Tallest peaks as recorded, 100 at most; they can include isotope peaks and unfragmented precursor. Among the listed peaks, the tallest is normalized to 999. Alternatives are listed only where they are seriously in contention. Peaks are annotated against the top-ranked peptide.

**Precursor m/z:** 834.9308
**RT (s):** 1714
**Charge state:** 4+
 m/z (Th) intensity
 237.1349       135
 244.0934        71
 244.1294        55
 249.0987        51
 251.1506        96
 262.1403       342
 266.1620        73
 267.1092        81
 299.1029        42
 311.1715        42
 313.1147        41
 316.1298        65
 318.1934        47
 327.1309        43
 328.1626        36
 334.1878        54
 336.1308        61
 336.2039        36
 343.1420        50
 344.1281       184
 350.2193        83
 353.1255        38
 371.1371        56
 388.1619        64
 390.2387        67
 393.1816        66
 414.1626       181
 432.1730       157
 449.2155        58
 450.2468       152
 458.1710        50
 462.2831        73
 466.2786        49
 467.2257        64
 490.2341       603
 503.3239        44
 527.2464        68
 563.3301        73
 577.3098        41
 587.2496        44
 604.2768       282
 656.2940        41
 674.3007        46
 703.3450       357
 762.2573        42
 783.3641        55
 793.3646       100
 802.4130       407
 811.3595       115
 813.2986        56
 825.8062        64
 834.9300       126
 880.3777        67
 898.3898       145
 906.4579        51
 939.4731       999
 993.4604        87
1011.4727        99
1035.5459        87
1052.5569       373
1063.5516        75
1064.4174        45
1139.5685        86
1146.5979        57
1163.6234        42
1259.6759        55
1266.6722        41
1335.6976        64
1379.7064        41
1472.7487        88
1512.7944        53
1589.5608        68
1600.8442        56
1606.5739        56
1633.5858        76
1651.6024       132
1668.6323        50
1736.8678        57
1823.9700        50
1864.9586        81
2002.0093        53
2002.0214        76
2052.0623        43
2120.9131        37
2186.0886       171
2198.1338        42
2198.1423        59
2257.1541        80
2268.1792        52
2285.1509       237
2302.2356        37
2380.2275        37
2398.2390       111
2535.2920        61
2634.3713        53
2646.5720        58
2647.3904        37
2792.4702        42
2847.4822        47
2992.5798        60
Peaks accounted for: 237.13 internal VH; 244.09 internal DQ; 244.13 y2-H2O; 249.10 internal EH-H2O; 251.15 internal IH; 262.14 y2; 266.16 internal HK; 267.11 internal EH; 311.17 internal VNP; 327.13 b3-H2O; 328.16 internal NNV; 334.19 internal PVH; 336.20 internal HVV; 343.14 internal NPM; 344.13 internal PMD; 350.22 internal VIH; 393.18 y3; 414.16 b4-H2O; 432.17 b4; 450.25 internal HVVN; 458.17 internal NPMD; 462.28 internal KPVH; 466.28 internal HSIK; 467.23 internal SIEH; 490.23 y4; 527.25 b5-H2O; 577.31 internal PVHKD; 587.25 y5-NH3; 604.28 y5; 656.29 b6-H2O; 674.30 b6; 703.35 y6; 783.36 a7; 802.41 y7; 811.36 b7; 834.93 prec(4+); 880.38 b8-H2O; 898.39 b8; 939.47 y8; 993.46 b9-H2O; 1011.47 b9; 1052.56 y9; 1139.57 b10; 1163.62 y20(2+); 1335.70 b12; 1379.71 y12; 1472.75 b13; 1600.84 b14; 1736.87 y15; 1864.96 y16; 2002.02 y17; 2186.09 b19; 2198.14 y19; 2257.15 a20; 2285.15 b20; 2380.23 b21-H2O; 2398.24 b21; 2535.29 b22; 2634.37 b23; 2792.47 y24; 2847.48 b25; 2992.58 y26
Plausible peptides: {"TDQSIEHSIKPVHKDEINNVIHVVNPMDK": "secure, 99%"}
Mods: none
Chemical formula: C144H234N42O47S
Monoisotopic mass: 3335.6932 Da
Bonds covered: 21 of 28
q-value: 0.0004
From protein: Uncharacterized protein (PF3D7_0707200, C0H4L9)
Protein positions: 1867-1895
Taxon: Plasmodium falciparum
Neutral mass: 3335.694 Da
Residues whose order the peaks leave open: T1-Q3, P11-V12, D15-I17, D28-K29

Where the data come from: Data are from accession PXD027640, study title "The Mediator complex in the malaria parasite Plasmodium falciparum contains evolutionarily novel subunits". The sample analysed here came from Plasmodium falciparum 3D7. Co-immunoprecipitation of HA-tagged PfMed31 from P. falciparum 3D7 parasites; bound proteins analysed by LC-MS/MS on a Q Exactive. Experimental condition: strain: 3D7; genotype: PfMed31 HA-tagged; treatment: bait: PfMed31-HA. Enzymatic digestion was performed using trypsin. The measurements were made on Q Exactive.